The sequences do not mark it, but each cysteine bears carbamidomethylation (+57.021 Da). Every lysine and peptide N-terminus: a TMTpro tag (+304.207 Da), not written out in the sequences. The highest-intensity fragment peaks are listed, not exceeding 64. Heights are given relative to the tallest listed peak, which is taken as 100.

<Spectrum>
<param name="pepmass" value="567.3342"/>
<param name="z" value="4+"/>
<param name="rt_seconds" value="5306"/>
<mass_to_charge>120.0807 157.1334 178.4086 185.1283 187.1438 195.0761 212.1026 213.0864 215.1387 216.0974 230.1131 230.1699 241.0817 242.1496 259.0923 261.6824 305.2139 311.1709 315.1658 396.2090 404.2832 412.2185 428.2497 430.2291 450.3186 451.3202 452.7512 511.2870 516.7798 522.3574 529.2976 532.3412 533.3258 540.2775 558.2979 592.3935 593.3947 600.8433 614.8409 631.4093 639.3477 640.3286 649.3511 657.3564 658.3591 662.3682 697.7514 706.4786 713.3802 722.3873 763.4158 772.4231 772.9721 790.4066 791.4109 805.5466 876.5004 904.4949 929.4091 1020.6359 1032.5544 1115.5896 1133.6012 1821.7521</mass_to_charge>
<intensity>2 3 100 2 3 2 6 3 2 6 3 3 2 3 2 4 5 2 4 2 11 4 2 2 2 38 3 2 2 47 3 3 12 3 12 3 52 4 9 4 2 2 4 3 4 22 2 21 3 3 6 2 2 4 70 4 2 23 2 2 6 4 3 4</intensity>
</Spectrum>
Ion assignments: int(LA-CO) (157.1334); int(LA) (185.1283); int(TL-CO) (187.1438); int(QT-H2O) (212.1026); int(TL) (215.1387); int(SQ) (216.0974); int(QT) (230.1131); int(EE-H2O) (241.0817); int(IQ) (242.1496); int(EE) (259.0923); y2++ (261.6824); whole tag (305.2139); int(SQV) (315.1658); b1 (404.2832); int(LSQV) (428.2497); int(QTLS) (430.2291); y1 (451.3202); y2 (522.3574); b2 (533.3258); y3 (593.3947); b3 (662.3682); y4 (706.4786); a4 (763.4158); b4 (791.4109); y5 (805.5466); a5 (876.5004); b5 (904.4949); y7 (1020.6359); b6 (1032.5544); b7-H2O (1115.5896); b7 (1133.6012)
Sequence: VEEEIQTLSQVLAAK
Assignment confidence: very strong
Close rivals: none found
Modifications: only the fixed ones | Molecular formula: C88[13C]14H174N20[15N]4O32 | Calculated mass: 2265.3077 Da | Precursor mass error: -0.0 ppm | Explained intensity: 65% | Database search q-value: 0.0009 | Species: Homo sapiens | Observed mass: 2265.308 Da | Residues whose order the peaks leave open: S9-Q10

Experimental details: Sample: Homo sapiens. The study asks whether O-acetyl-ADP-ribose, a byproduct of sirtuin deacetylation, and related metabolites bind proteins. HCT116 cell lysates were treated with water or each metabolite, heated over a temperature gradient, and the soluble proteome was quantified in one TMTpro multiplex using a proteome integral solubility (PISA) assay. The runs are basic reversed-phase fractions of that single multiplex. The sample: strain: HCT116; material: cell lysate; extract: soluble fraction after 48-58 °C heat gradient; multiplexed treatments: water control, O-acetyl-ADP-ribose, ADP-ribose, nicotinamide, NAD, AMP (1 mM each). Digestion was done with trypsin. Peptides were fragmented with HCD and the spectra were recorded on Orbitrap Fusion Lumos.